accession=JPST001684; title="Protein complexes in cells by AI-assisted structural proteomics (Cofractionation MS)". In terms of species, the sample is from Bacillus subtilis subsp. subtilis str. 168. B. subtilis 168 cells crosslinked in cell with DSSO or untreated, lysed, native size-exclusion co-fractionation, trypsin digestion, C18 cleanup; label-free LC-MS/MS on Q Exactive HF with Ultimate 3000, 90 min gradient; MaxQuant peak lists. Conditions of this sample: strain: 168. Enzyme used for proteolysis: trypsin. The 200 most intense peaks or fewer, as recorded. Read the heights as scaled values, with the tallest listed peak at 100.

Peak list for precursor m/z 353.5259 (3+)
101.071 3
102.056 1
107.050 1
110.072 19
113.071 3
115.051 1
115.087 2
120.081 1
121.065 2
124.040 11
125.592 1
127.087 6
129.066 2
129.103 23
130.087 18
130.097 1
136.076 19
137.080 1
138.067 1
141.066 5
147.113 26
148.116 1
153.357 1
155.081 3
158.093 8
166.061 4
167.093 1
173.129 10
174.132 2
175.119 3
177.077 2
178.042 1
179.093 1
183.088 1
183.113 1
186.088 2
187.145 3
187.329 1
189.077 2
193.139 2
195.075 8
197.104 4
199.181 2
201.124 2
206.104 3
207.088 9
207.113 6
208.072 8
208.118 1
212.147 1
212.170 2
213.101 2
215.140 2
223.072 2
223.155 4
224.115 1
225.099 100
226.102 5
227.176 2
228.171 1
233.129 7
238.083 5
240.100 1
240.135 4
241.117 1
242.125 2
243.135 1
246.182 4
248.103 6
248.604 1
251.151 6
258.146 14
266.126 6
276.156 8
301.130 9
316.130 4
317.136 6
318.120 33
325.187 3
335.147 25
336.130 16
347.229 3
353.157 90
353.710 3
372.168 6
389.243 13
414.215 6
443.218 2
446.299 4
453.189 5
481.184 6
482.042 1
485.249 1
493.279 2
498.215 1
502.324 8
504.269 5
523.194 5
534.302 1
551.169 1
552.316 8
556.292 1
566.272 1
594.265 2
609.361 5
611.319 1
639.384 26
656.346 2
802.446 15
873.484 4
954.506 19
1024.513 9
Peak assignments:
m/z 147.113: y1
m/z 276.156: y2
m/z 389.243: y3
m/z 502.324: y4
m/z 639.384: y5
m/z 802.446: y6
m/z 873.484: y7
m/z 186.088: b2
m/z 129.103: y1-H2O
m/z 130.087: y1-NH3
m/z 258.146: y2-H2O
m/z 240.100: b3-NH3
m/z 158.093: a2
m/z 372.168: internal AYH
m/z 414.215: internal YHI
m/z 485.249: internal AYHI
m/z 493.279: internal HIIE
m/z 102.056: E immonium
m/z 110.072: H immonium
m/z 136.076: Y immonium
m/z 137.080: Y immonium 13C
m/z 148.116: y1 13C
Sequences that fit:
1) NAAYHIIEK (very high, 99%)
Theoretical neutral mass: 1057.5556 Da
Mass error: +0.2 ppm
Bonds covered: 7 of 8
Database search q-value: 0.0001
From protein: L-lactate dehydrogenase (ldh, P13714)
Residues: 220-228
Organism: Bacillus subtilis
Neutral mass: 1057.556 Da